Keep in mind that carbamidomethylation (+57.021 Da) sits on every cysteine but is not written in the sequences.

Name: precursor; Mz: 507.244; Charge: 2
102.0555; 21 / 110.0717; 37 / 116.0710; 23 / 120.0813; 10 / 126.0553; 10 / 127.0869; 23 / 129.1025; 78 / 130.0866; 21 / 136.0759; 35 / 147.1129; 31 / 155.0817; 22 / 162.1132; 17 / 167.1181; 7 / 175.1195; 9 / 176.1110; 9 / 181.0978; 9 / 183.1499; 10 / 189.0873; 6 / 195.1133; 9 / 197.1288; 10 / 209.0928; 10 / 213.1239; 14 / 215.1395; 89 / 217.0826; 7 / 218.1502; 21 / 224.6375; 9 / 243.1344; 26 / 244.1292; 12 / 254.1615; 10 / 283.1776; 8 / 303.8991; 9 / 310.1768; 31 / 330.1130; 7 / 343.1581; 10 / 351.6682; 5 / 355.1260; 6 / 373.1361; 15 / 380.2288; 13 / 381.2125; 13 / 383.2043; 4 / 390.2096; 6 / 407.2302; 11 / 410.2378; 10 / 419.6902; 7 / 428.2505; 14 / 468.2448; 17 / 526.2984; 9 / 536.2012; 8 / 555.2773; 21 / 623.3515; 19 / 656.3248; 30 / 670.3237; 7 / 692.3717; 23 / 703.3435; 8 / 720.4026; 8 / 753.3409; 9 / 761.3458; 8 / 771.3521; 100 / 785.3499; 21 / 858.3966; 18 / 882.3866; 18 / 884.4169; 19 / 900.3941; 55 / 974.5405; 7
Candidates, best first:
  LQ[Deamidated]DTSSYAK | secure
Modifications: deamidation on Q2 | Elemental formula: C43H68N10O18 | Explained intensity: 50% | Bond coverage: 8 of 8 | From protein: Desmoplakin (DSP, P15924) | Organism: Homo sapiens | Precursor neutral mass: 1012.473 Da | Order taken from the database: none
Labelled peaks: y1-18 (129.10); y1-17 (130.09); imm(Y) (136.08); y1 (147.11); internal TS (189.09); a2 (215.14); internal DT (217.08); y2 (218.15); b2 (243.13); y3 (381.21); y4 (468.24); y5 (555.28); y6 (656.32); y7-18 (753.34); y7 (771.35); y8-18 (882.39); y8 (900.39)

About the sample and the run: Organism(s): Homo sapiens. The sample: material: stimulated saliva; extract: LysC and trypsin digest; method: nano-LC C18 reversed phase, Q Exactive HF, top12 DDA HCD. Proteins were cut into peptides with trypsin. Fragmentation = HCD.